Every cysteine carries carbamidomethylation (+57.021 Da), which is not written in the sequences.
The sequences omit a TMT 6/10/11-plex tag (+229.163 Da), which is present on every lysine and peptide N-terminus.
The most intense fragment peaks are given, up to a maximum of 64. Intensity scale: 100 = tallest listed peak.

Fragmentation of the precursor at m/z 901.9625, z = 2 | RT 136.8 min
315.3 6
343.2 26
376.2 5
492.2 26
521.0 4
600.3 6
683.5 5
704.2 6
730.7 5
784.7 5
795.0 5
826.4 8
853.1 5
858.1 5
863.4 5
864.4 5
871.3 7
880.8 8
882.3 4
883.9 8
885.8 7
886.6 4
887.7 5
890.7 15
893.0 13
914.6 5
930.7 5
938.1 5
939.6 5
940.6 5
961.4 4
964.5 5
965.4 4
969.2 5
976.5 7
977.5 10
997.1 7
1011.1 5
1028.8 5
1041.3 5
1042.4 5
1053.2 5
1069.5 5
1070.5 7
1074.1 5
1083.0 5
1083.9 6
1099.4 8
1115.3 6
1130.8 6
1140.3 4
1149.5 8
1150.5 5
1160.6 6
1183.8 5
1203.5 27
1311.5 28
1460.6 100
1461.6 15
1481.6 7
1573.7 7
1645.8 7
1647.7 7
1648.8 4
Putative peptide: LPCPELCPDAVFR
Assignment confidence: firm, 99%
Runners-up: none found
Mods: only the fixed ones
Matched intensity: 52%
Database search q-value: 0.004
Protein match: Tyrosine-protein kinase Fes/Fps (FES, P07332)
Protein positions: 779-791
Taxon: Homo sapiens
Observed mass: 1801.910 Da
Peak annotations: y4 = 492.2, y6 = 704.2, y8 = 977.5, y10 = 1203.5, y12 = 1460.6, b1 = 343.2, b3 = 600.3, b5 = 826.4, b6 = 939.6, b7 = 1099.4, b9 = 1311.5, b11 = 1481.6, a1 = 315.3, precursor-H2O^2 = 893.0, y12+i = 1461.6

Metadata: The sample was prepared from Homo sapiens. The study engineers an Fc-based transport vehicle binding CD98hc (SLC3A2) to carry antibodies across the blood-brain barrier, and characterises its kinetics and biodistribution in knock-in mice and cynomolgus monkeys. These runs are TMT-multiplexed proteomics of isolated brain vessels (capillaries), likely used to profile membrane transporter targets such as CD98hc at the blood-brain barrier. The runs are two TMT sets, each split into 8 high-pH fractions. The protease here was trypsin. Precursors were fragmented using CID; instrument: Orbitrap Fusion. Fragment m/z values are accurate only to about 0.5.